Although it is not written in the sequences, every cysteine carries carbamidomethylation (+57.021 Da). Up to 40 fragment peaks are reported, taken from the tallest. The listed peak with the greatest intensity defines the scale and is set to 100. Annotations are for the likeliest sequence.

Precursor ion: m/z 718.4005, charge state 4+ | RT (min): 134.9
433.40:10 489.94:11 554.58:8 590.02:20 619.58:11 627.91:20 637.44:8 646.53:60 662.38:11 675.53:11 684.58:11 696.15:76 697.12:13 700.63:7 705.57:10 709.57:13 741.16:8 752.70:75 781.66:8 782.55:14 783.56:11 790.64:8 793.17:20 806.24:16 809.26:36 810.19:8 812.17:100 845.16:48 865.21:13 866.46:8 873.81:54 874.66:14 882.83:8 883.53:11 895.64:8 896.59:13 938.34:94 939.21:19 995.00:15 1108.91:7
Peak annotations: 590.02 = y11 2+, 646.53 = y12 2+ +L, 696.15 = y13 2+ +V, 752.70 = y14 2+ +L, 809.26 = y15 2+ +L, 873.81 = y16 2+ +E, 938.34 = y17 2+ +E, 995.00 = y18 2+ +L, 1108.91 = y20 2+ +NN, 812.17 = y22 3+ +GC, 845.16 = y23 3+ +V, 882.83 = y24 3+ +I, 883.53 = b8, 627.91 = b11 2+ +LEE, 741.16 = b13 2+ +LL, 790.64 = b14 2+ +V, 866.46 = b8-NH3, 781.66 = b14-H2O 2+
Possible identities:
  QPIVGCNNLEELLVLNAIHIPLHAGK(+8) [high]
Formula: C122[13C]6H212N34[15N]2O36S | Mass error: +0.0 ppm | From protein: DinB-like domain-containing protein (NWMN_2591, A0A0H3KAS7) | Protein positions: 117-142

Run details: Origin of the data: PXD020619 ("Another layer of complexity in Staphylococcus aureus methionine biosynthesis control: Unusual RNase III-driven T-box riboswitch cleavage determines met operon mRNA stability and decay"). The biological material was derived from Staphylococcus aureus subsp. aureus str. Newman. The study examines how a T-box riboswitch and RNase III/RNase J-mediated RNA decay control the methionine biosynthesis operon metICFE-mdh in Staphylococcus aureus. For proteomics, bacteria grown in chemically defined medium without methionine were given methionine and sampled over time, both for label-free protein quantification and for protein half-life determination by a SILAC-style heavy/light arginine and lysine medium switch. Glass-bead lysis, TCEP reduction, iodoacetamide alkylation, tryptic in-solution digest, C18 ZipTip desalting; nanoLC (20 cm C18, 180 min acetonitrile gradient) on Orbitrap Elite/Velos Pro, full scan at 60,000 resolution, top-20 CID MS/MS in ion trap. The proteins were cleaved with trypsin. Peptides were fragmented with CID. Fragments were measured at unit resolution, so match them within 0.5 m/z.